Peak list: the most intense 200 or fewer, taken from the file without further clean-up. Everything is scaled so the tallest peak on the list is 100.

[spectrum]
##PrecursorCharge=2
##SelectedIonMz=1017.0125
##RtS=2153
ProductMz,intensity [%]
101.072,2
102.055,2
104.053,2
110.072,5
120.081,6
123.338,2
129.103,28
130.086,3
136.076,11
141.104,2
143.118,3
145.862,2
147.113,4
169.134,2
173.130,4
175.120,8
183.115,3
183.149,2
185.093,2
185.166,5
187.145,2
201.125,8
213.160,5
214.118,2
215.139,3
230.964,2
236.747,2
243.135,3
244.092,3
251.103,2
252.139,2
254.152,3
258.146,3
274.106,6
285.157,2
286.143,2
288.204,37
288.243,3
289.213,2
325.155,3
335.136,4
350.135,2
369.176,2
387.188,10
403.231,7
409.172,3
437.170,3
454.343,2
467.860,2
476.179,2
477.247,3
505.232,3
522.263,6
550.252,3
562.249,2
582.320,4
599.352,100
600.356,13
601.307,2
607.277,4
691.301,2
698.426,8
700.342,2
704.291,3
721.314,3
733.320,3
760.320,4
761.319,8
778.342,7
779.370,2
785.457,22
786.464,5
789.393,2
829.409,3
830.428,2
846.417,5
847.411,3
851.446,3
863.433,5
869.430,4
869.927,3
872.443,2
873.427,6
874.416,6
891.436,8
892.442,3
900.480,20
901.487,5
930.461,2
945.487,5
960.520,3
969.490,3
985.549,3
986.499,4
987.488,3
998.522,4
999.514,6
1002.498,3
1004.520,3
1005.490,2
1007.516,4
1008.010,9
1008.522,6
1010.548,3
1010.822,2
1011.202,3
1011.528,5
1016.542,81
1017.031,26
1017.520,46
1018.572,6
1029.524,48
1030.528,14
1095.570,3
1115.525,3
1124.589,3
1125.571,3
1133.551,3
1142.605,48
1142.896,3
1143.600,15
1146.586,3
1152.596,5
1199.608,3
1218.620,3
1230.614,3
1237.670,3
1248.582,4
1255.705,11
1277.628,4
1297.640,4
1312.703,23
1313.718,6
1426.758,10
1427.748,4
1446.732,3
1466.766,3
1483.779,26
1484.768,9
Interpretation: LSADYGNGLIEDSVPVDLR [confident]
Modified residues: none
Elemental formula: C88H141N23O32
Calculated monoisotopic mass: 2032.0113 Da
Precursor mass error: -0.4 ppm
Backbone bonds with an ion: 15 of 18
Protein: Archaeal Rqc2 homolog aRqcH (rqcH, Q6LYG3)
Location: 397-415
Assignments:
- imm E, 102.06
- imm Y, 136.08
- a2, 173.13
- y1, 175.12
- b2-H2O, 183.12
- b2, 201.13
- internal IE-CO, 215.14
- internal IE, 243.14
- b3-H2O, 254.15
- internal SAD, 274.11
- internal NGL, 285.16
- y2, 288.20
- internal YGN, 335.14
- internal ADY, 350.14
- b4-H2O, 369.18
- b4, 387.19
- y3, 403.23
- internal SADY, 437.17
- b5, 550.25
- y5-NH3, 582.32
- y5, 599.35
- y5 13C, 600.36
- b6, 607.28
- y6, 698.43
- b7-NH3, 704.29
- b7, 721.31
- b8-H2O, 760.32
- b8-NH3, 761.32
- b8, 778.34
- y7, 785.46
- y7 13C, 786.46
- a9, 863.43
- y16-H2O++, 872.44
- b9-H2O, 873.43
- b9, 891.44
- b9 13C, 892.44
- y8, 900.48
- y8 13C, 901.49
- b10-H2O, 986.50
- b10-NH3, 987.49
- b10, 1004.52
- precursor-H2O++, 1008.01
- y9-H2O, 1011.53
- y9, 1029.52
- y9 13C, 1030.53
- b11-H2O, 1115.53
- y10-H2O, 1124.59
- y10-NH3, 1125.57
- b11, 1133.55
- y10, 1142.61
- y10 13C, 1143.60
- y11-H2O, 1237.67
- b12, 1248.58
- y11, 1255.71
- y12, 1312.70
- y12 13C, 1313.72
- y13, 1426.76
- y14-NH3, 1466.77
- y14, 1483.78

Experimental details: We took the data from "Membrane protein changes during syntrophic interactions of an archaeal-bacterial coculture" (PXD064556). Organisms in this study: Nitratidesulfovibrio vulgaris str. Hildenborough and Methanococcus maripaludis S2. Recorded for this sample: treatment: monoculture; material: whole cells; medium: CCMA medium, anaerobic, 37 °C; time: stationary phase. Enzymatic digestion was performed using trypsin. Instrument = Orbitrap Exploris 480; fragmentation = HCD.